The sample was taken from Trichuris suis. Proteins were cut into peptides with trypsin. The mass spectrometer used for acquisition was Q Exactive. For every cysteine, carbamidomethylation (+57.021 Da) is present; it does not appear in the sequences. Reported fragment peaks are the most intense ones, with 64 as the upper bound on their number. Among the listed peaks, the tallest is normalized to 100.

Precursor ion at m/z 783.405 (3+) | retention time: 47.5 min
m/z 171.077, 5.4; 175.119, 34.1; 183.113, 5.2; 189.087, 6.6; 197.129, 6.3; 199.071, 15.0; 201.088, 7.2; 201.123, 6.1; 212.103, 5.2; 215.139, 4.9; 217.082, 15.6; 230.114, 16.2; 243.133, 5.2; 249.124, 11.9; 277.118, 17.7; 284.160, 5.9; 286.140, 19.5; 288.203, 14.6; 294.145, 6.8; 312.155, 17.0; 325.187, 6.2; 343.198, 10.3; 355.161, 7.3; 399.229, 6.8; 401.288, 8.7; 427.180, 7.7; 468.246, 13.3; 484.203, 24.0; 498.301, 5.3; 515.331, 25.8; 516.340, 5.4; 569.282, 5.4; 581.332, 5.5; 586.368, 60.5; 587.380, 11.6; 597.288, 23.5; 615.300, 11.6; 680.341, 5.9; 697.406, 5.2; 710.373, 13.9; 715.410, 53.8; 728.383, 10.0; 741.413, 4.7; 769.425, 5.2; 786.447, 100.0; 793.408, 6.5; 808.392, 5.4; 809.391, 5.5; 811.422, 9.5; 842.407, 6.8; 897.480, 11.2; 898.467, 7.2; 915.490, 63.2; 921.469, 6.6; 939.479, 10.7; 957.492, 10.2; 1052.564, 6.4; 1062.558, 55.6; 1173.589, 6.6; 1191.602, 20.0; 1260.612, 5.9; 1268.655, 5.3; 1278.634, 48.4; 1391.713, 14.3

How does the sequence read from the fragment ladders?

At charge 3+, a precursor m/z of 783.405 gives a neutral mass of 2347.193 Da.

In the y series, reading runs from the C-terminus and begins at water plus a proton (19.018):
y1 175.119: +156.101 = R
y2 288.203: +113.084 = L/I
y3 401.288: +113.085 = L/I
y4 515.331: +114.043 = N
y5 586.368: +71.037 = A
y6 715.410: +129.042 = E
y7 786.447: +71.037 = A
y8 915.490: +129.043 = E
y9 1062.558: +147.068 = F
y10 1191.602: +129.044 = E
y11 1278.634: +87.032 = S
y12 1391.713: +113.079 = L/I
Mass difference, last y ion to MH+: 956.49 = unidentified residues

b ions in order from the N-terminus, measured from a proton (1.007):
b2 217.082: +216.075 = a gap, perhaps D + T, or E + S
b? 615.300: +398.218 = unidentified residues
b? 728.383: +113.083 = L/I
b? 957.492: +229.109 = a gap, perhaps Q + T

So far the sequence reads [gap 216.075][gap 398.218]L[gap 229.109]LSEFEAEANLLR, with masses in place of the unread parts. Any L could be I.

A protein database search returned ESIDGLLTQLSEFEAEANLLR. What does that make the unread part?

- ES: calculated 216.075, observed 216.075
- IDGL: calculated 398.217, observed 398.218
- TQ: calculated 229.106, observed 229.109
Whole peptide: calculated 2347.191 Da, measured 2347.193.

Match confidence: 99%
Interpreted peaks:
y1	175.119
internal SI-H2O	183.113
a2	189.087
internal LT-H2O	197.129
b2-H2O	199.071
internal EA	201.088
internal SI	201.123
internal TQ-H2O	212.103
internal LT	215.139
b2	217.082
internal TQ	230.114
internal EF-CO	249.124
internal EF	277.118
internal IDG	286.140
y2	288.203
b3-H2O	312.155
internal LTQ-H2O	325.187
internal LTQ	343.198
y3	401.288
b4-H2O	427.180
b5-H2O	484.203
y4-NH3	498.301
y4	515.331
y5	586.368
b6-H2O	597.288
b6	615.300
y6-H2O	697.406
b7-H2O	710.373
y6	715.410
b7	728.383
y7-NH3	769.425
y7	786.447
b8-H2O	811.422
y8-H2O	897.480
y8-NH3	898.467
y8	915.490
b9-H2O	939.479
b9	957.492
b10-H2O	1052.564
y9	1062.558
y10-H2O	1173.589
y10	1191.602
y11-H2O	1260.612
y11	1278.634
y12	1391.713